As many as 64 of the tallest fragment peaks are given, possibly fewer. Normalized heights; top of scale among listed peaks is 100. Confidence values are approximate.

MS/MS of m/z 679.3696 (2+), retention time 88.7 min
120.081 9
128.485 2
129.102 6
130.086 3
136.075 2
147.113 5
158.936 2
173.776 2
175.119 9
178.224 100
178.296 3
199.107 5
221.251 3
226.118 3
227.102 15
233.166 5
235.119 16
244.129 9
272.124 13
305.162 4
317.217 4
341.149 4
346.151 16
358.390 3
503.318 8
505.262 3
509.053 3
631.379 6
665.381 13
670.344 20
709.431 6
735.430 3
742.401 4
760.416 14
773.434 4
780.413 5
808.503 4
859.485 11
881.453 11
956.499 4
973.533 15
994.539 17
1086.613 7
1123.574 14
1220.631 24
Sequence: DGVLNVEQSVGIK
How sure: high, 99%
Molecular formula: C58H100N16O21
Theoretical neutral mass: 1356.7249 Da
Mass error: -0.2 ppm
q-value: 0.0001
Annotated peaks:
120.081 9 n/a
128.485 2 n/a
129.102 6 y1-H2O+
130.086 3 y1-NH3+
136.075 2 n/a
147.113 5 y1+
158.936 2 n/a
173.776 2 n/a
175.119 9 n/a
178.224 100 n/a
178.296 3 n/a
199.107 5 n/a
221.251 3 n/a
226.118 3 n/a
227.102 15 n/a
233.166 5 n/a
235.119 16 n/a
244.129 9 a3+
272.124 13 b3+
305.162 4 n/a
317.217 4 y3+
341.149 4 n/a
346.151 16 n/a
358.390 3 n/a
503.318 8 y5+
505.262 3 n/a
509.053 3 n/a
631.379 6 y6+
665.381 13 n/a
670.344 20 n/a
709.431 6 n/a
735.430 3 n/a
742.401 4 y7-H2O+
760.416 14 y7+
773.434 4 n/a
780.413 5 n/a
808.503 4 n/a
859.485 11 y8+
881.453 11 n/a
956.499 4 y9-NH3+
973.533 15 y9+
994.539 17 n/a
1086.613 7 y10+
1123.574 14 n/a
1220.631 24 n/a

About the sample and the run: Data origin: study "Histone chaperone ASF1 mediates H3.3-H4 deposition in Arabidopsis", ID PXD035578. The specimen is from Arabidopsis thaliana. Experimental condition: strain: Col-0; method: IP-MS, 140 min gradient, Orbitrap. Enzyme used for proteolysis: trypsin. Fragmentation by HCD.